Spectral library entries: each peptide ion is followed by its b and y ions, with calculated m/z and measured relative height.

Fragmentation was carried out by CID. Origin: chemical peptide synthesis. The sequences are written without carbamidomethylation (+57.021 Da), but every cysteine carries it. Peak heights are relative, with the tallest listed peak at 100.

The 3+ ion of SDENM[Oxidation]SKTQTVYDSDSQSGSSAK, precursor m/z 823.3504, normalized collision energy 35
305.182|5 (y3)
332.109|1 (b3)
392.214|1 (y4)
404.661|1 (b7²⁺)
446.152|2 (b4)
449.235|20 (y5)
455.185|2 (b8²⁺)
477.212|5 (y10²⁺)
519.214|3 (b9²⁺)
534.726|6 (y11²⁺)
536.267|31 (y6)
569.738|13 (b10²⁺)
593.187|16 (b5)
616.257|32 (y12²⁺)
619.272|39 (b11²⁺)
664.326|20 (y7)
665.792|11 (y13²⁺)
680.219|5 (b6)
700.804|9 (b12²⁺)
716.315|6 (y14²⁺)
751.358|30 (y8)
758.317|29 (b13²⁺)
801.833|16 (b14²⁺)
808.314|20 (b7)
859.346|29 (b15²⁺)
866.385|23 (y9)
894.916|3 (y17²⁺)
902.863|6 (b16²⁺)
909.362|3 (b8)
953.417|40 (y10)
966.892|19 (b17²⁺)
1010.408|14 (b18²⁺)
1011.950|11 (y19²⁺)
1037.420|6 (b9)
1038.919|4 (b19²⁺)
1068.444|60 (y11)
1068.971|26 (y20²⁺)
1082.435|8 (b20²⁺)
1125.951|4 (b21²⁺)
1138.468|10 (b10)
1161.469|9 (b22²⁺)
1231.507|100 (y12)
1237.536|36 (b11)
1330.576|4 (y13)
1400.600|2 (b12)
1431.623|1 (y14)
1515.627|1 (b13)

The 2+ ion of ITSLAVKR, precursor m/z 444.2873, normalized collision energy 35
175.119|16 (y1)
215.139|23 (b2)
237.163|3 (y4²⁺)
293.705|5 (y5²⁺)
302.171|4 (b3)
303.214|13 (y2)
337.221|71 (y6²⁺)
357.231|2 (b7²⁺)
387.745|82 (y7²⁺)
402.282|22 (y3)
415.255|4 (b4)
473.319|49 (y4)
486.292|4 (b5)
585.361|3 (b6)
586.404|22 (y5)
673.436|100 (y6)
713.456|3 (b7)
774.483|18 (y7)

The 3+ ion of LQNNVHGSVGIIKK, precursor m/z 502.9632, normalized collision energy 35
242.150|17 (b2)
275.208|1 (y2)
353.685|5 (b6²⁺)
356.193|1 (b3)
388.292|2 (y3)
401.263|1 (y8²⁺)
470.236|9 (b4)
475.246|5 (b9²⁺)
519.327|3 (y10²⁺)
558.397|6 (y5)
560.299|4 (b11²⁺)
569.304|3 (b5)
576.348|8 (y11²⁺)
616.841|2 (b12²⁺)
633.370|100 (y12²⁺)
657.466|2 (y6)
680.888|6 (b13²⁺)
697.399|34 (y13²⁺)
706.363|1 (b6)
744.498|1 (y7)
801.519|7 (y8)
938.578|3 (y9)
1119.591|2 (b11)
1232.675|2 (b12)

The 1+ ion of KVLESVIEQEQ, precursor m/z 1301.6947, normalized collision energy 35
470.297|14 (b4)
557.329|14 (b5)
646.304|7 (y5)
656.398|57 (b6)
769.482|93 (b7)
832.405|14 (y7)
898.524|93 (b8)
1026.583|64 (b9)
1074.531|7 (y9)
1155.626|100 (b10)
1173.600|14 (y10)

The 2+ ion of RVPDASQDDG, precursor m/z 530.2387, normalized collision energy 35
191.066|6 (y2)
256.177|31 (b2)
270.150|3 (b5²⁺)
306.093|10 (y3)
313.666|4 (b6²⁺)
353.230|2 (b3)
377.696|6 (b7²⁺)
434.152|9 (y4)
435.209|12 (b8²⁺)
468.257|18 (b4)
492.723|100 (b9²⁺)
521.184|39 (y5)
539.294|36 (b5)
592.221|7 (y6)
626.326|22 (b6)
707.248|1 (y7)
754.384|36 (b7)
804.301|40 (y8)
869.411|25 (b8)